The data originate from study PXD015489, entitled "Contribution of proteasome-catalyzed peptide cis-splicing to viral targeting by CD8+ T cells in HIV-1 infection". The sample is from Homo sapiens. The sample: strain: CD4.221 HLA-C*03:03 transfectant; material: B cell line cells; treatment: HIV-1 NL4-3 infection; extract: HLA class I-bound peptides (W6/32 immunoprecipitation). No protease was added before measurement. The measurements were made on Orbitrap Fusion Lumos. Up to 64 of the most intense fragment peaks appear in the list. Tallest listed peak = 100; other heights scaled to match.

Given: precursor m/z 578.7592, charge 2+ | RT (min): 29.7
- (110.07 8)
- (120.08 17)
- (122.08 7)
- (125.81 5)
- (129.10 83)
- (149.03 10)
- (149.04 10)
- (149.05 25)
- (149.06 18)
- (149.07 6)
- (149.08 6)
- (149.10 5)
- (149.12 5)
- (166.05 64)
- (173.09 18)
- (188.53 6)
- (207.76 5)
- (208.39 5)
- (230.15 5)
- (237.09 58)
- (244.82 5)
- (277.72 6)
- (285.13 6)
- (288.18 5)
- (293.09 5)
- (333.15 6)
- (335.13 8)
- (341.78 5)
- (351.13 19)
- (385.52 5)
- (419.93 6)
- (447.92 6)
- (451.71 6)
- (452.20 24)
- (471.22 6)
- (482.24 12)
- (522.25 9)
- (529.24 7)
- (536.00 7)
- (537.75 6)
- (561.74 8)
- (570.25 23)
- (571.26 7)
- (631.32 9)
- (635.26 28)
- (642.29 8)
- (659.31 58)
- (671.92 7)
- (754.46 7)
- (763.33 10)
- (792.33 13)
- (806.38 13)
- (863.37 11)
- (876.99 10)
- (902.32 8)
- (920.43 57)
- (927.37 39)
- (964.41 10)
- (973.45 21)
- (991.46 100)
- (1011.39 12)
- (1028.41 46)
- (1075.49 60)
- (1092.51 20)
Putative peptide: KTYEHFNAM[Oxidation]
Reliability: confident, 99%
Formula: C51H73N13O16S; Theoretical neutral mass: 1155.5019 Da; Error: +1.7 ppm; Explained intensity: 62%; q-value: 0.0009; Protein: NADPH--cytochrome P450 reductase (POR, P16435); Location: 176-184; Neutral mass: 1155.504 Da
Fragment matches: 110.07 is imm. H; 120.08 is imm. F; 166.05 is y1; 173.09 is y2-CH4SO; 230.15 is b2; 237.09 is y2; 285.13 is internal-HF; 333.15 is internal-FNA; 351.13 is y3; 451.71 is b7-H2O^2+; 452.20 is b7-NH3^2+; 522.25 is b4; 570.25 is precursor-NH3^2+; 571.26 is y5-CH4SO; 631.32 is a5; 635.26 is y5; 642.29 is b5-NH3; 659.31 is b5; 806.38 is b6; 863.37 is y7-CH4SO; 920.43 is b7; 927.37 is y7; 964.41 is y8-CH4SO; 973.45 is b8-H2O; 991.46 is b8; 1011.39 is y8-NH3; 1028.41 is y8